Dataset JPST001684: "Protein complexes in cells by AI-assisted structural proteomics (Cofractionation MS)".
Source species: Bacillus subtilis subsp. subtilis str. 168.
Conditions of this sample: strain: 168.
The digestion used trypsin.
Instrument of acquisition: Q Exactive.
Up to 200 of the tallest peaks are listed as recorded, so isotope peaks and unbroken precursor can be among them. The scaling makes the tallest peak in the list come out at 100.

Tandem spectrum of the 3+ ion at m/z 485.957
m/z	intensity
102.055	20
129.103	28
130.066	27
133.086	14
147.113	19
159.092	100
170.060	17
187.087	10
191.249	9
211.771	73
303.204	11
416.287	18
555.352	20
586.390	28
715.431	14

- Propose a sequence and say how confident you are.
  1. KLAEIWEGILGVK (99%)

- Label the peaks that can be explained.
  147.113 y1, 303.204 y3, 416.287 y4, 586.390 y6, 715.431 y7, 555.352 b5, 129.103 y1-H2O, 102.055 Imm-E, 159.092 Imm-W

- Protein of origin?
  Surfactin synthase subunit 2 (srfAB, Q04747), residues 973 to 985.

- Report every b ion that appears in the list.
  b5.

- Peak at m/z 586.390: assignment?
  Ion: y6. m/z: 586.390. Corresponds to the last 6 residues (GILGVK), charge 1+.